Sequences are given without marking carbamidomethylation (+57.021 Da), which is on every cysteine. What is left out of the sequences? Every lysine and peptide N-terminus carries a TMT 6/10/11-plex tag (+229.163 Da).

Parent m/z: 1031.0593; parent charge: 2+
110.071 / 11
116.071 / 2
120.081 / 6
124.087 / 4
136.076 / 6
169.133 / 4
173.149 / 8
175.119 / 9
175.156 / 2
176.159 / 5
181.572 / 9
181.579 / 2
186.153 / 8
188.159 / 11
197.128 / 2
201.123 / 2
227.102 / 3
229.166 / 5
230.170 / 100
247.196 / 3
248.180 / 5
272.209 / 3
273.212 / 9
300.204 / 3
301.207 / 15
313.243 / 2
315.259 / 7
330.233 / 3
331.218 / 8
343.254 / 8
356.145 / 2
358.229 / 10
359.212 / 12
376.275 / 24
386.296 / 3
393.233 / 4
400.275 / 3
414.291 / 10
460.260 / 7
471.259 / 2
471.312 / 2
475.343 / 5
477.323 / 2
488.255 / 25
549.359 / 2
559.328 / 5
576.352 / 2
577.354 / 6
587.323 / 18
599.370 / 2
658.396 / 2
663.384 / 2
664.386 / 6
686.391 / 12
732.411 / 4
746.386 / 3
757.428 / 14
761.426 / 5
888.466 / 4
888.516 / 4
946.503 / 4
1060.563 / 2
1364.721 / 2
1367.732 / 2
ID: EEVVAMIGDGPCVVK, 99%
PTMs: only the fixed ones | Chemical formula: C84[13C]8H155N19[15N]2O27S2 | Protein: Plexin-B1 (Plxnb1, Q8CJH3) | Residues: 1398-1412 | Species: Mus musculus | Stretches of unproven order: G8-D9, G10-V13
Ions assigned:
ion	m/z
cleaved tag	230.170
b2	488.255
y1	376.275
b3	587.323
b5	757.428
b1	359.212
b4	686.391
a1	331.218
a2	460.260
a3	559.328
y2	475.343
y6	888.516
b6	888.466
a4	658.396
y8	1060.563

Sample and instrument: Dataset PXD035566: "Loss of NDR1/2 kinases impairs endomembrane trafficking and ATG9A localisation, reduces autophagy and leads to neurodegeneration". Source species: Mus musculus. Conditions of this sample: strain: C57BL/6J background; material: hippocampus; time: postnatal day 20; extract: total proteome (phospho-enrichment flow-through), high-pH reversed-phase fraction; tmt mix: 5 control and 5 Ndr1/2 double knockout hippocampi; fraction: high-pH fraction 4. Protease for the digest: trypsin. Note that the data were acquired on Orbitrap Eclipse with HCD fragmentation.